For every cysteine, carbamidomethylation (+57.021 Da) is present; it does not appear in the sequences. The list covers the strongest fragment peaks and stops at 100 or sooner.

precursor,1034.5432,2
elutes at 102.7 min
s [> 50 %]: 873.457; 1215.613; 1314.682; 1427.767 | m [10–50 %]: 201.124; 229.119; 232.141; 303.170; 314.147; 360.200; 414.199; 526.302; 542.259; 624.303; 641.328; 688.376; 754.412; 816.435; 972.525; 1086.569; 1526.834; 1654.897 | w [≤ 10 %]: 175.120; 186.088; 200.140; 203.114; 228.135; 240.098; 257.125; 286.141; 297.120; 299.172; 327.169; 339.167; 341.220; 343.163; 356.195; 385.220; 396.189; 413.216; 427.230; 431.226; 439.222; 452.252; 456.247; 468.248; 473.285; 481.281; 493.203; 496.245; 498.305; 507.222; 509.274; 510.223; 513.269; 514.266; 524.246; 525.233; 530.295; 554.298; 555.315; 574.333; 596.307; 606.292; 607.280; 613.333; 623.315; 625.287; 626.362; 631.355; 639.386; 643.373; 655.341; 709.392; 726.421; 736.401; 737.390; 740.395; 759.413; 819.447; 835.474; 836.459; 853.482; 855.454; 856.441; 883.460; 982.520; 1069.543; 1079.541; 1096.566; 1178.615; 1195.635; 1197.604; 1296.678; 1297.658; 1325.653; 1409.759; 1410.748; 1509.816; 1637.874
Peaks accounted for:
175.120: y1 +R
232.141: y2 +G
360.200: y4 +GA
473.285: y5 +L
574.333: y6 +T
631.355: y7 +G
688.376: y8 +G
759.413: y9 +A
816.435: y10 +G
873.457: y11 +G
972.525: y12 +V
1086.569: y13 +N
1215.613: y14 +E
1314.682: y15 +V
1427.767: y16 +I
1526.834: y17 +V
1654.897: y18 +Q
229.119: b2 +DL
286.141: b3 +G
414.199: b4 +Q
542.259: b5 +Q
641.328: b6 +V
754.412: b7 +I
853.482: b8 +V
982.520: b9 +E
1096.566: b10 +N
1195.635: b11 +V
855.454: y11-H2O
1069.543: y13-NH3
1197.604: y14-H2O
1296.678: y15-H2O
1297.658: y15-NH3
1409.759: y16-H2O
1410.748: y16-NH3
1509.816: y17-NH3
1637.874: y18-NH3
883.460: y19-NH3²⁺
396.189: b4-H2O
524.246: b5-H2O
525.233: b5-NH3
623.315: b6-H2O
624.303: b6-NH3
736.401: b7-H2O
737.390: b7-NH3
835.474: b8-H2O
836.459: b8-NH3
1079.541: b10-NH3
1178.615: b11-NH3
201.124: a2
514.266: a5
613.333: a6
726.421: a7
186.088: int GQ
200.140: int QV-CO
228.135: int QV
257.125: int QQ
299.172: int LGQ
314.147: int GQQ
341.220: int QVI
343.163: int VEN
356.195: int QQV
413.216: int GQQV
427.230: int LGQQ
456.247: int IVEN
Suggested sequence: DLGQQVIVENVGGAGGTLGAGR (near certain)
PTMs: none
Elemental formula: C86H146N28O31
Monoisotopic mass: 2067.0709 Da
Precursor mass error: +0.5 ppm
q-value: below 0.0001
Observed mass: 2067.072 Da
Stretches of unproven order: D1-L2, G19-A20

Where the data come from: Proteins were proteolysed with trypsin. MS/MS acquired on Q Exactive.